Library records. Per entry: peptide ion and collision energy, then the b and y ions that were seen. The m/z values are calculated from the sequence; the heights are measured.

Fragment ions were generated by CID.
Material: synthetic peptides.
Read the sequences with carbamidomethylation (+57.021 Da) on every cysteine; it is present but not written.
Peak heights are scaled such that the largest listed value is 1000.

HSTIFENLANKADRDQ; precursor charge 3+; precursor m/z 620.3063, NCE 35
mass=1420.682, height=4 "y12" | mass=1273.613, height=8 "y11" | mass=1255.643, height=2 "b11" | mass=1144.571, height=18 "y10" | mass=1127.548, height=41 "b10" | mass=1030.528, height=12 "y9" | mass=1013.505, height=50 "b9" | mass=942.468, height=59 "b8" | mass=917.444, height=123 "y8" | mass=861.426, height=1000 "y15 2+"
mass=856.921, height=148 "b15 2+" | mass=846.406, height=248 "y7" | mass=829.384, height=250 "b7" | mass=817.910, height=978 "y14 2+" | mass=799.408, height=48 "b14 2+" | mass=767.386, height=196 "y13 2+" | mass=732.363, height=111 "y6" | mass=721.357, height=84 "b13 2+" | mass=715.341, height=101 "b6" | mass=710.844, height=186 "y12 2+"
mass=663.844, height=29 "b12 2+" | mass=637.310, height=47 "y11 2+" | mass=628.325, height=12 "b11 2+" | mass=604.269, height=360 "y5" | mass=586.298, height=55 "b5" | mass=572.789, height=171 "y10 2+" | mass=564.278, height=40 "b10 2+" | mass=533.231, height=188 "y4" | mass=515.767, height=37 "y9 2+" | mass=507.256, height=24 "b9 2+"
mass=471.738, height=51 "b8 2+" | mass=459.225, height=75 "y8 2+" | mass=439.230, height=39 "b4" | mass=423.707, height=86 "y7 2+" | mass=418.204, height=124 "y3" | mass=415.196, height=56 "b7 2+" | mass=366.685, height=42 "y6 2+" | mass=358.174, height=39 "b6 2+" | mass=326.146, height=5 "b3" | mass=302.638, height=2 "y5 2+"
mass=293.653, height=3 "b5 2+" | mass=267.119, height=1 "y4 2+" | mass=262.103, height=11 "y2" | mass=225.098, height=114 "b2"

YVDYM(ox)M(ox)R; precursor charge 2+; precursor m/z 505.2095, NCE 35
mass=846.348, height=29 "y6" | mass=835.300, height=6 "b6" | mass=747.280, height=1000 "y5" | mass=688.265, height=10 "b5" | mass=632.253, height=91 "y4" | mass=541.229, height=9 "b4" | mass=469.190, height=45 "y3" | mass=423.678, height=21 "y6 2+" | mass=378.166, height=69 "b3" | mass=374.144, height=26 "y5 2+"
mass=322.154, height=17 "y2" | mass=316.630, height=1 "y4 2+" | mass=263.139, height=239 "b2" | mass=175.119, height=4 "y1"

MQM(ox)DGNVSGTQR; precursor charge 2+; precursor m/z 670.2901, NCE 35
mass=1208.532, height=10 "y11" | mass=1165.461, height=34 "b11" | mass=1080.474, height=569 "y10" | mass=1037.403, height=25 "b10" | mass=936.355, height=14 "b9" | mass=933.438, height=338 "y9" | mass=879.333, height=82 "b8" | mass=818.411, height=304 "y8" | mass=792.302, height=298 "b7" | mass=761.390, height=93 "y7"
mass=693.233, height=86 "b6" | mass=647.347, height=264 "y6" | mass=604.770, height=118 "y11 2+" | mass=579.190, height=37 "b5" | mass=548.279, height=1000 "y5" | mass=540.741, height=132 "y10 2+" | mass=522.169, height=148 "b4" | mass=467.223, height=1 "y9 2+" | mass=461.247, height=381 "y4" | mass=407.142, height=62 "b3"
mass=404.225, height=56 "y3" | mass=381.199, height=1 "y7 2+" | mass=324.177, height=2 "y6 2+" | mass=303.178, height=59 "y2" | mass=260.106, height=174 "b2"

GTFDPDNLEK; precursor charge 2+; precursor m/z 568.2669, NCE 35
mass=1078.505, height=1 "y9" | mass=989.421, height=54 "b9" | mass=977.457, height=189 "y8" | mass=860.378, height=31 "b8" | mass=830.389, height=354 "y7" | mass=747.294, height=19 "b7" | mass=715.362, height=1000 "y6" | mass=633.251, height=12 "b6" | mass=618.309, height=23 "y5" | mass=539.756, height=39 "y9 2+"
mass=518.225, height=15 "b5" | mass=503.282, height=27 "y4" | mass=489.232, height=423 "y8 2+" | mass=421.172, height=348 "b4" | mass=415.698, height=6 "y7 2+" | mass=389.239, height=25 "y3" | mass=358.185, height=105 "y6 2+" | mass=306.145, height=21 "b3" | mass=276.155, height=34 "y2" | mass=159.076, height=1 "b2"

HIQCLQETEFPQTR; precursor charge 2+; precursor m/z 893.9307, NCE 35
mass=1649.795, height=85 "y13" | mass=1612.742, height=55 "b13" | mass=1536.711, height=1000 "y12" | mass=1511.695, height=28 "b12" | mass=1408.653, height=401 "y11" | mass=1383.636, height=12 "b11" | mass=1286.583, height=792 "b10" | mass=1248.622, height=200 "y10" | mass=1139.515, height=392 "b9" | mass=1135.538, height=408 "y9"
mass=1010.472, height=82 "b8" | mass=1007.479, height=340 "y8" | mass=909.425, height=196 "b7" | mass=878.437, height=419 "y7" | mass=780.382, height=228 "b6" | mass=777.389, height=208 "y6" | mass=768.859, height=49 "y12 2+" | mass=704.830, height=18 "y11 2+" | mass=692.322, height=2 "b11 2+" | mass=652.324, height=143 "b5"
mass=648.346, height=688 "y5" | mass=570.261, height=10 "b9 2+" | mass=568.273, height=9 "y9 2+" | mass=539.240, height=88 "b4" | mass=504.243, height=3 "y8 2+" | mass=501.278, height=861 "y4" | mass=455.216, height=21 "b7 2+" | mass=404.225, height=29 "y3" | mass=379.209, height=46 "b3" | mass=276.167, height=25 "y2"
mass=251.150, height=40 "b2"

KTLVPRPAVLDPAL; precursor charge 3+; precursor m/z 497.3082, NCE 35
mass=1190.726, height=1 "b11" | mass=1048.615, height=1 "y10" | mass=962.615, height=1 "b9" | mass=863.546, height=1 "b8" | mass=795.461, height=1 "y8" | mass=792.509, height=1 "b7" | mass=698.408, height=1 "y7" | mass=695.456, height=1 "b6" | mass=679.911, height=1000 "b13 2+" | mass=644.393, height=69 "b12 2+"
mass=630.887, height=2 "y12 2+" | mass=627.371, height=1 "y6" | mass=595.866, height=102 "b11 2+" | mass=574.345, height=1 "y11 2+" | mass=539.355, height=2 "b5" | mass=538.353, height=15 "b10 2+" | mass=528.303, height=1 "y5" | mass=524.811, height=1 "y10 2+" | mass=481.811, height=6 "b9 2+" | mass=476.285, height=1 "y9 2+"
mass=442.302, height=1 "b4" | mass=432.277, height=1 "b8 2+" | mass=415.219, height=6 "y4" | mass=396.758, height=1 "b7 2+" | mass=348.232, height=1 "b6 2+" | mass=343.234, height=1 "b3" | mass=300.192, height=27 "y3" | mass=270.181, height=1 "b5 2+" | mass=230.150, height=1 "b2" | mass=221.655, height=1 "b4 2+"
mass=203.139, height=2 "y2"

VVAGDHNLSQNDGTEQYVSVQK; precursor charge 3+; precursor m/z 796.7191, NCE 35
mass=1828.810, height=2 "b17" | mass=1537.688, height=11 "b15" | mass=1495.702, height=4 "y13" | mass=1408.645, height=25 "b14" | mass=1367.644, height=28 "y12" | mass=1307.597, height=15 "b13" | mass=1253.601, height=54 "y11" | mass=1250.576, height=87 "b12" | mass=1145.041, height=9 "y21 2+" | mass=1138.574, height=141 "y10"
mass=1135.549, height=63 "b11" | mass=1081.552, height=56 "y9" | mass=1031.477, height=55 "y18 2+" | mass=1021.506, height=113 "b10" | mass=1007.959, height=105 "b19 2+" | mass=980.505, height=246 "y8" | mass=964.443, height=1000 "b18 2+" | mass=914.908, height=468 "b17 2+" | mass=893.448, height=61 "b9" | mass=851.462, height=303 "y7"
mass=848.413, height=27 "y15 2+" | mass=806.416, height=131 "b8" | mass=769.348, height=248 "b15 2+" | mass=748.355, height=108 "y13 2+" | mass=723.404, height=343 "y6" | mass=704.826, height=275 "b14 2+" | mass=693.331, height=31 "b7" | mass=684.326, height=163 "y12 2+" | mass=654.302, height=58 "b13 2+" | mass=627.304, height=53 "y11 2+"
mass=625.792, height=188 "b12 2+" | mass=579.289, height=14 "b6" | mass=569.791, height=65 "y10 2+" | mass=568.278, height=84 "b11 2+" | mass=560.340, height=352 "y5" | mass=541.280, height=28 "y9 2+" | mass=511.257, height=41 "b10 2+" | mass=461.272, height=873 "y4" | mass=447.227, height=8 "b9 2+" | mass=442.230, height=9 "b5"
mass=426.235, height=15 "y7 2+" | mass=374.240, height=73 "y3" | mass=275.171, height=75 "y2" | mass=270.181, height=12 "b3" | mass=231.140, height=1 "y4 2+"

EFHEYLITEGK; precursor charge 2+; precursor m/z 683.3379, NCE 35
mass=1236.626, height=2 "y10" | mass=1219.563, height=25 "b10" | mass=1162.542, height=45 "b9" | mass=1089.557, height=62 "y9" | mass=1033.499, height=29 "b8" | mass=952.499, height=367 "y8" | mass=932.451, height=120 "b7" | mass=823.456, height=361 "y7" | mass=819.367, height=81 "b6" | mass=706.283, height=61 "b5"
mass=660.393, height=187 "y6" | mass=618.817, height=276 "y10 2+" | mass=610.285, height=12 "b10 2+" | mass=581.774, height=15 "b9 2+" | mass=547.309, height=143 "y5" | mass=545.282, height=1000 "y9 2+" | mass=543.220, height=95 "b4" | mass=517.253, height=4 "b8 2+" | mass=434.225, height=228 "y4" | mass=414.177, height=99 "b3"
mass=412.232, height=7 "y7 2+" | mass=410.187, height=2 "b6 2+" | mass=333.177, height=35 "y3" | mass=277.118, height=7 "b2" | mass=274.158, height=2 "y5 2+" | mass=204.134, height=61 "y2"

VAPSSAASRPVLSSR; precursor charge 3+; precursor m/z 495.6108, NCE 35
mass=827.437, height=6 "b9" | mass=693.378, height=44 "y14 2+" | mass=671.336, height=6 "b8" | mass=658.388, height=940 "y6" | mass=657.860, height=1000 "y13 2+" | mass=655.857, height=1 "b14 2+" | mass=612.341, height=4 "b13 2+" | mass=609.333, height=36 "y12 2+" | mass=584.304, height=13 "b7" | mass=565.817, height=50 "y11 2+"
mass=561.336, height=6 "y5" | mass=522.301, height=44 "y10 2+" | mass=513.267, height=14 "b6" | mass=486.783, height=90 "y9 2+" | mass=462.749, height=62 "b10 2+" | mass=451.264, height=37 "y8 2+" | mass=442.230, height=11 "b5" | mass=414.222, height=99 "b9 2+" | mass=407.748, height=26 "y7 2+" | mass=355.198, height=10 "b4"
mass=349.183, height=6 "y3" | mass=329.698, height=43 "y6 2+" | mass=268.166, height=4 "b3" | mass=262.151, height=1 "y2" | mass=175.119, height=1 "y1" | mass=175.095, height=1 "y3 2+" | mass=171.113, height=94 "b2"